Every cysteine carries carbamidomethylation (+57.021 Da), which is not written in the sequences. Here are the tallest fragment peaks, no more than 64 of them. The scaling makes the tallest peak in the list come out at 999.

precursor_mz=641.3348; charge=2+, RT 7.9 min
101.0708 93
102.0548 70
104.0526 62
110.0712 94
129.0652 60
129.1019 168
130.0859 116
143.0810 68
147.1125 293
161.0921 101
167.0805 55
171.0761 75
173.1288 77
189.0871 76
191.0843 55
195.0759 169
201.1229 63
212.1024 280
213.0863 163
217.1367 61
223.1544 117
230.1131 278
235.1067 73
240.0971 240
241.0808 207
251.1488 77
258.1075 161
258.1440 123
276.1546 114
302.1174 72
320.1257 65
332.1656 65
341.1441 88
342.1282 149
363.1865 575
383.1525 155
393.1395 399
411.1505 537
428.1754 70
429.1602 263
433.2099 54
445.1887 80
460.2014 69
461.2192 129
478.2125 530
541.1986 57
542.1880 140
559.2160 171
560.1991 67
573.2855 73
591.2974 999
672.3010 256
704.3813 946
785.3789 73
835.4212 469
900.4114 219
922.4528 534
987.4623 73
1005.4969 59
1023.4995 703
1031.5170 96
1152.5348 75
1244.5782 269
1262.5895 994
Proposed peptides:
1) HIEALLGSPCGK	fairly confident
Chemical formula: C55H92N16O17S
Theoretical neutral mass: 1280.6547 Da
Error: +0.3 ppm
Matched intensity: 9%
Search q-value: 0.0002
What each peak is:
147.11 y1 +K
461.22 y4 +PCG
1031.52 y10
251.15 b2 +HI
129.10 y1-H2O
130.09 y1-NH3
223.15 a2
102.05 Imm-E
110.07 Imm-H

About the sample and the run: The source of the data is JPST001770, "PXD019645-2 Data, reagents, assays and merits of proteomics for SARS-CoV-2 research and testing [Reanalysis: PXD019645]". Digestion: trypsin. Recorded on Orbitrap Fusion Lumos.